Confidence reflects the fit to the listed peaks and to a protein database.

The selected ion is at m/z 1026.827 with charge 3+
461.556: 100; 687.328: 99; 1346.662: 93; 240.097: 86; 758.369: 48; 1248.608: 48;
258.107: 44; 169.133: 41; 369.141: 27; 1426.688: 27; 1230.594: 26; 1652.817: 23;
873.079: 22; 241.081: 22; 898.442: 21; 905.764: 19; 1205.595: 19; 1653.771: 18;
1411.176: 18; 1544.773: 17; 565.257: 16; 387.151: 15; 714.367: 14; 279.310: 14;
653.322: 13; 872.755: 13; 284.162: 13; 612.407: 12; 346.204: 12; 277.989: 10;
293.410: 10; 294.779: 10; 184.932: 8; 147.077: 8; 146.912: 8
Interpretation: EQEPVSEIQEEKPEPVLEETAPEDAQK (0.90)
Modifications: none | Calculated mass: 3077.4564 Da | Precursor neutral mass: 3077.459 Da
Peak annotations: 240.097 -> b2-H2O, 241.081 -> b2-NH3, 258.107 -> b2, 284.162 -> int PVS, 346.204 -> y3, 369.141 -> b3-H2O, 387.151 -> b3, 565.257 -> b5-H2O, 687.328 -> y6, 758.369 -> y7, 1230.594 -> y11, 1248.608 -> y22++, 1346.662 -> y24++, 1411.176 -> y25++, 1426.688 -> b12, 1652.817 -> y15

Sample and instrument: The sample originates from Homo sapiens. The sample: strain: U2OS; material: whole cell lysate; method: SILAC (light vs heavy arginine), Q Exactive Top10 DDA. Peptide fragmentation: HCD.